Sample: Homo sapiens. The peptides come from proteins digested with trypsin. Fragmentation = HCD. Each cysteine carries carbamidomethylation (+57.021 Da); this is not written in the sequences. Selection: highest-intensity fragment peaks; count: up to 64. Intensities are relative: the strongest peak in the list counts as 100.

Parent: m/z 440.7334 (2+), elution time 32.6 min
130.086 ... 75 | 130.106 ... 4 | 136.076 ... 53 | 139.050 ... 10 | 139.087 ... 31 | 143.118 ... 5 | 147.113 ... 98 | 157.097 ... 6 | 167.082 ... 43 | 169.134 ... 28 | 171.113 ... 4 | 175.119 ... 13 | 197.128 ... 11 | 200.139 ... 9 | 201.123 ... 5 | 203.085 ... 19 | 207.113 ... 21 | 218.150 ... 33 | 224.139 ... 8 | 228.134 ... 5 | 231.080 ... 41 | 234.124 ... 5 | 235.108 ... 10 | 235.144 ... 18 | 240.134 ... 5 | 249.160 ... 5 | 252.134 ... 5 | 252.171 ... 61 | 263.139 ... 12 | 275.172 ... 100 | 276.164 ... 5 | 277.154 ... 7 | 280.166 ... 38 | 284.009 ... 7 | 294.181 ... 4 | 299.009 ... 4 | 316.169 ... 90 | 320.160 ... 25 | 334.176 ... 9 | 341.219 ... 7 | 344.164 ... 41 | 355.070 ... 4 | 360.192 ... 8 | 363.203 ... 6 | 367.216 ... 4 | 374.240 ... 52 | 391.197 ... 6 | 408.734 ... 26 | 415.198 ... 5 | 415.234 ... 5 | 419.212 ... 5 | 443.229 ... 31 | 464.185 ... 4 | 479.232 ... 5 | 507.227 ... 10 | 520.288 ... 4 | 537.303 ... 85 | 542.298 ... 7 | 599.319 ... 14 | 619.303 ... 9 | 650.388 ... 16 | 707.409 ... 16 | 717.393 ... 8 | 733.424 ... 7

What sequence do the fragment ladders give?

Precursor record: m/z 440.7334 | charge 2+ | neutral mass 879.452 Da.

y-ion series, C-terminus onward, starting at 19.018 (water plus a proton):
y1 147.113: +128.095 = K
y2 218.150: +71.037 = A
y3 275.172: +57.022 = G
y4 374.240: +99.068 = V
y5 537.303: +163.063 = Y
y6 650.388: +113.085 = L/I
y7 707.409: +57.021 = G
Between the last y ion and the whole peptide (MH+): 173.05 = M with the terminal +42.01

b series, reading in from the N-terminus, initial value a proton (1.007):
b2 231.080: +230.073 = possibly D + D, or E + T (order not shown)
b3 344.164: +113.084 = L/I
b4 507.227: +163.063 = Y

matched_peptide = [Acetyl]-MGIYVGAK; calculated_mass = 879.452 Da. The ladders do not distinguish L from I.

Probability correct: 99%
Ions assigned:
147.113,y1 +K
218.150,y2 +A
275.172,y3 +G
374.240,y4 +V
537.303,y5 +Y
650.388,y6 +I
707.409,y7 +G
231.080,b2 +[Acetyl]-MG
344.164,b3 +I
507.227,b4 +Y
130.086,y1-NH3
200.139,y2-H2O
201.123,y2-NH3
203.085,a2
316.169,a3
479.232,a4
143.118,internal GI-CO
157.097,internal VG
171.113,internal GI
228.134,internal VGA
235.144,internal YV-CO
249.160,internal IY-CO
263.139,internal YV
277.154,internal IY
320.160,internal YVG
334.176,internal GIY
391.197,internal YVGA
136.076,imm(Y)